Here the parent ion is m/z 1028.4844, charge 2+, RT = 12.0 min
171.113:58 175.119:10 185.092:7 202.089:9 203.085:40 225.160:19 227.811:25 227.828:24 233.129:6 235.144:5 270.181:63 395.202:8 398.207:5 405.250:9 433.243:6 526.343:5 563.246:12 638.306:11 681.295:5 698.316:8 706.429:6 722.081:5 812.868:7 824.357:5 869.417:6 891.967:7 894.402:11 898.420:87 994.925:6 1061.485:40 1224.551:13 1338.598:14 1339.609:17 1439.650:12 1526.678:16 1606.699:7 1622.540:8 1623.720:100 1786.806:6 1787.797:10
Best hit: AVVYPSTNYYPYGWGYR (0.99)
Chemical formula: C100H130N22O26
Intensity explained: 70%
Bond coverage: 12 of 16
Neutral mass: 2054.954 Da
Stretches of unproven order: A1-V2, P11-Y12, G13-W14, G15-Y16
Fragment ions:
171.113: b2
175.119: y1
185.092: int PS
270.181: b3
395.202: y3
405.250: a4
433.243: b4
563.246: int PSTNY
638.306: y5
898.420: y7
1061.485: y8
1224.551: y9
1338.598: y10
1339.609: y10 M+1
1439.650: y11
1526.678: y12
1606.699: y13-NH3
1623.720: y13
1786.806: y14
1787.797: y14 M+1

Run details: enzyme=trypsin. MS/MS acquired on Orbitrap Exploris 240.